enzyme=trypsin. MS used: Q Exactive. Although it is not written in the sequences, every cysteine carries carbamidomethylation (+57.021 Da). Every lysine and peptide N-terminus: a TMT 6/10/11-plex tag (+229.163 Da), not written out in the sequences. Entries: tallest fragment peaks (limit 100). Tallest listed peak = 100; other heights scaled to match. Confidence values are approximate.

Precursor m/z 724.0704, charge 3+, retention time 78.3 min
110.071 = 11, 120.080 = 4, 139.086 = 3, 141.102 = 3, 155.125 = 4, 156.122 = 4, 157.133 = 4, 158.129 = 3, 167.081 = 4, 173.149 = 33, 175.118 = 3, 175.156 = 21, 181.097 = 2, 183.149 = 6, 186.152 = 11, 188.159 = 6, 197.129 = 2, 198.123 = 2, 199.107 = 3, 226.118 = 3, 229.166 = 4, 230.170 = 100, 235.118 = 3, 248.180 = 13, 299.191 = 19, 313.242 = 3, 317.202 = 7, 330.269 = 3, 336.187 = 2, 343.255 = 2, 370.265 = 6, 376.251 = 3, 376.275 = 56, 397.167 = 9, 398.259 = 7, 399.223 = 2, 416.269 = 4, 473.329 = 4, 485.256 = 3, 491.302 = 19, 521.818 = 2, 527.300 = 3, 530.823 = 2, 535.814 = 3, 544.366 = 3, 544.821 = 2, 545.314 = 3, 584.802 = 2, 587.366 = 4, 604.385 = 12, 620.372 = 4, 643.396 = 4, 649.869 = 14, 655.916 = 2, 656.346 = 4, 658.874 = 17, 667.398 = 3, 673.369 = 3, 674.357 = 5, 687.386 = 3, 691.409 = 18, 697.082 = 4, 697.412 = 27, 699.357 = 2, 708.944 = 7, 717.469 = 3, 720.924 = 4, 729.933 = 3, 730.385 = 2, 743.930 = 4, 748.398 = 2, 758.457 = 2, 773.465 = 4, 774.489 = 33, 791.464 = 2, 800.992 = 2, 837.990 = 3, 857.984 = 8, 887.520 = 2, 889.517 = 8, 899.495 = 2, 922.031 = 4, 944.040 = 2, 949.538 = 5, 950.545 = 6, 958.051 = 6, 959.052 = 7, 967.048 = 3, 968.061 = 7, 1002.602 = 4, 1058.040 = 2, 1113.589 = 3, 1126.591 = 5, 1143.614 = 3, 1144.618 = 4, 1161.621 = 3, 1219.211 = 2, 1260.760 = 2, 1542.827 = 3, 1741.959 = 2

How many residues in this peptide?
Residue count: 13.

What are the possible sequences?
1) S[Phospho]VEEGKIDGIIDK	99%

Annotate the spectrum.
230.170 [cleaved tag], 376.275 [y1], 397.167 [b1], 398.259 [b2-98], 399.223 [int IDGI], 491.302 [y2], 527.300 [b3-98], 535.814 [b6-98^2], 584.802 [b6^2], 604.385 [y3], 643.396 [int GKID], 649.869 [b8-98^2], 656.346 [b4-98], 673.369 [int EEGK], 691.409 [p-98^3], 708.944 [y9^2], 717.469 [y4], 773.465 [y10^2], 774.489 [y5], 791.464 [b11-98^2], 837.990 [y11^2], 887.520 [y12^2], 889.517 [y6], 1002.602 [y7]